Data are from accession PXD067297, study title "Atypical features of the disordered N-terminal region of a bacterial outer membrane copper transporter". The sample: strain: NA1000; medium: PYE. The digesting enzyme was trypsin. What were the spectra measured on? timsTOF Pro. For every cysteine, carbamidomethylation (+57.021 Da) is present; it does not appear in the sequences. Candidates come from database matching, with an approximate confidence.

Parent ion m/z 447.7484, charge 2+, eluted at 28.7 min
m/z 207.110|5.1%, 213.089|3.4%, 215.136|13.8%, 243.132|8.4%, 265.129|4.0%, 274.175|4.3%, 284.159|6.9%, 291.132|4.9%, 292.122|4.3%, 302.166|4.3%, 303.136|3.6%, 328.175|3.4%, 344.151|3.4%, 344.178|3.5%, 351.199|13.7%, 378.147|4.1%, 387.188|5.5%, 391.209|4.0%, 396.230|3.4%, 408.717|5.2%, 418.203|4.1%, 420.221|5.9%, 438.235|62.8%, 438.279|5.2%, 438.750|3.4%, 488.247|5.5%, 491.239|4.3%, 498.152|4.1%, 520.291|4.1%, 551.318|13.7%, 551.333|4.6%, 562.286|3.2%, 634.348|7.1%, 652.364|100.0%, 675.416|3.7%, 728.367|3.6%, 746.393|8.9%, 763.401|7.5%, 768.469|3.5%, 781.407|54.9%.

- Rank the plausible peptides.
  - IETISFGK, 0.99

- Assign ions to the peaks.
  {"351.199": "y3", "438.235": "y4", "551.318": "y5", "652.364": "y6", "781.407": "y7", "391.209": "y7^2", "243.132": "b2", "344.178": "b3", "420.221": "y4-H2O", "634.348": "y6-H2O", "763.401": "y7-H2O", "215.136": "a2", "438.750": "prec-H2O^2"}

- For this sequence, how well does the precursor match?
  Theoretical m/z 447.7502; mass error -4.0 ppm.

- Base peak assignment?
  mz=652.364; ion=y6; description=the last 6 residues (TISFGK), charge 1+

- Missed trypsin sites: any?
  None.